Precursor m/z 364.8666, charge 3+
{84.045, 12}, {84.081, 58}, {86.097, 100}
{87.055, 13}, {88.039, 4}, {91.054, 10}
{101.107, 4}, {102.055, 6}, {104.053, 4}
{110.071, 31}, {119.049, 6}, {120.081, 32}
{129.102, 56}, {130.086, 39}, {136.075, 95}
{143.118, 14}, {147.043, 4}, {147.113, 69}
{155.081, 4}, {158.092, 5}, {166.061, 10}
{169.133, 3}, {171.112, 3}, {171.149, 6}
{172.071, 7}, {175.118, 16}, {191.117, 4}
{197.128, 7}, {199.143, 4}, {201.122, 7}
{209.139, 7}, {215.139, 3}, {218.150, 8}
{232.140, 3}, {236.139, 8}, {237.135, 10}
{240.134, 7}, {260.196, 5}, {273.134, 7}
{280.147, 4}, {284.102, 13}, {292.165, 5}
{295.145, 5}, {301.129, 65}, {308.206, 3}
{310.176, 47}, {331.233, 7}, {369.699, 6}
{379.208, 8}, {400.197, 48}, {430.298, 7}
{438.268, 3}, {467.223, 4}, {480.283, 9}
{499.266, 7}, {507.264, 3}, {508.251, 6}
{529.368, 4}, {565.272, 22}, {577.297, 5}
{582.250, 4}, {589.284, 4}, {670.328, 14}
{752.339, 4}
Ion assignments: 147.113 is y1, 310.176 is y2, 480.283 is y4, 301.129 is b2, 400.197 is b3, 499.266 is b4, 670.328 is b6, 129.102 is y1-H2O, 130.086 is y1-NH3, 292.165 is y2-H2O, 577.297 is y5-NH3, 273.134 is a2, 143.118 is internal-GI-CO, 171.112 is internal-GI, 171.149 is internal-VV-CO, 172.071 is internal-NG, 199.143 is internal-VV, 209.139 is internal-HV-CO, 237.135 is internal-HV, 84.081 is imm(K-NH3), 86.097 is imm(L/I), 87.055 is imm(N), 101.107 is imm(K), 110.071 is imm(H), 136.075 is imm(Y)
Plausible peptides:
1. YHVVNGIYK, probability 99%
Elemental formula: C52H77N13O13 | Monoisotopic mass: 1091.5764 Da | Backbone bonds with an ion: 7 of 8 | Protein: FAS1 domain-containing protein (MEDL_61382, A0A8S3V683) | Position in protein: 91-99 | Measured neutral mass: 1091.578 Da

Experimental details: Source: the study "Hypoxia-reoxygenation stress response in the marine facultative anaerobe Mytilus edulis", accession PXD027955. Sample from Mytilus edulis. Sample details: material: digestive gland mitochondria; extract: phosphoprotein enrichment; treatment: hypoxia-reoxygenation (10 min anoxia, 15 min reoxygenation). The digest was prepared with trypsin. Recorded on Q Exactive.